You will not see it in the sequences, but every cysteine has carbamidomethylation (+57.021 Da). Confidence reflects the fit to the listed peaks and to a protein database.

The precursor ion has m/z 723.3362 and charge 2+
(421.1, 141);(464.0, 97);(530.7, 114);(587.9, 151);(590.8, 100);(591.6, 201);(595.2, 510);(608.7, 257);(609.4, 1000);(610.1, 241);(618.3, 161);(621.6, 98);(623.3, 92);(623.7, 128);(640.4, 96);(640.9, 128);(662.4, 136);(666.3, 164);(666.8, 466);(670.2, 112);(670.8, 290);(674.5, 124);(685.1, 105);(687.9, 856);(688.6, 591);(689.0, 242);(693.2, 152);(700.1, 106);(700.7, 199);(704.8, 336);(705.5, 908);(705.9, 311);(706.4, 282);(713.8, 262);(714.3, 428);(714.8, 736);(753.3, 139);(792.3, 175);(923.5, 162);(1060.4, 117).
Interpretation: LSANHMVGTNNCK (confidence 99%)
Formula: C57H96N20O20S2
Error: +1.9 ppm
Share of listed intensity explained: 20%
Cleavages seen: 8 of 12
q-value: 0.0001
Neutral mass: 1444.658 Da
Peak identities: {"y3 +NCK": 421.1, "y6 +GTN": 693.2, "y7 +V": 792.3, "y8 +M": 923.5, "y9 +H": 1060.4, "y9++": 530.7, "y10++ +N": 587.9, "y11++ +A": 623.3, "y12++ +S": 666.8, "b7": 753.3, "parent-H2O++": 714.3}

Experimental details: Species sampled: Arabidopsis thaliana. Sample details: strain: Col-0; material: seedlings; time: 12 days growth; extract: Strep-Tactin affinity purification of TST-AGO1 complexes. The proteins had been digested by trypsin. Spectra from Orbitrap Fusion, fragmentation method CID. The fragment scans are low resolution (about ±0.5 m/z).